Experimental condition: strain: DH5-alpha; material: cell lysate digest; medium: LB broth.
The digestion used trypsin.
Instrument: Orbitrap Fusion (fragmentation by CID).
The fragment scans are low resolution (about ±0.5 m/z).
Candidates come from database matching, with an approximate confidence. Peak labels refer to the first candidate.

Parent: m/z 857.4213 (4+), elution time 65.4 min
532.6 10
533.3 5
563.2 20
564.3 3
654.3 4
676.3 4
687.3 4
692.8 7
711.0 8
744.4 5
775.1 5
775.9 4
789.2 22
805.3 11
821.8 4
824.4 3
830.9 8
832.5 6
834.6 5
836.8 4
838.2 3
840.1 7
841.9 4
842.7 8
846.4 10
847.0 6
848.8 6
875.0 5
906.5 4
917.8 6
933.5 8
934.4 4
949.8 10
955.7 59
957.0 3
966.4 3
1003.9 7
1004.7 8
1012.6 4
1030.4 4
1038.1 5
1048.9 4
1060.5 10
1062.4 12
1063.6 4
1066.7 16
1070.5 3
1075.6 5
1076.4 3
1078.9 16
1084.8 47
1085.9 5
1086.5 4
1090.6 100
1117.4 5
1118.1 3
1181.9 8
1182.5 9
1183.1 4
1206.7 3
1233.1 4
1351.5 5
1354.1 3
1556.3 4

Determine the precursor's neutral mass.
Computed: 3425.656 Da. Method: (m/z − 1.00728) × 4.

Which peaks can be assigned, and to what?
955.7	y21^3
1084.8	b23^3
789.2	y17^3
563.2	b3
1062.4	b7
805.3	b5
1060.5	b15^2
949.8	y21-H2O^3 or y21-NH3^3
532.6	y7^2
1182.5	b17^2
711.0	y10^2
933.5	b6
840.1	y12^2
1003.9	b14^2
744.4	y4-H2O
1351.5	b9
1117.4	b16^2
676.3	b4
934.4	b6 M+1
654.3	y9^2
564.3	b3 M+1

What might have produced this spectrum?
(tmt)-SMDLEQEC(cam)EQLREELNETNSETK(tmt)R, probability 99%

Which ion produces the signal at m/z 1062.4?
The signal at m/z 1062.4 corresponds to b7, namely the first 7 residues (SMDLEQE), charge 1+.

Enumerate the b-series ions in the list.
b3, b4, b5, b6, b7, b9, b14, b15, b16, b17 and b23.

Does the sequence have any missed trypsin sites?
The peptide has 2, after R12 and K23.

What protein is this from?
DNA-directed RNA polymerase subunit beta' (rpoC, P0A8T8), residues 191 to 214.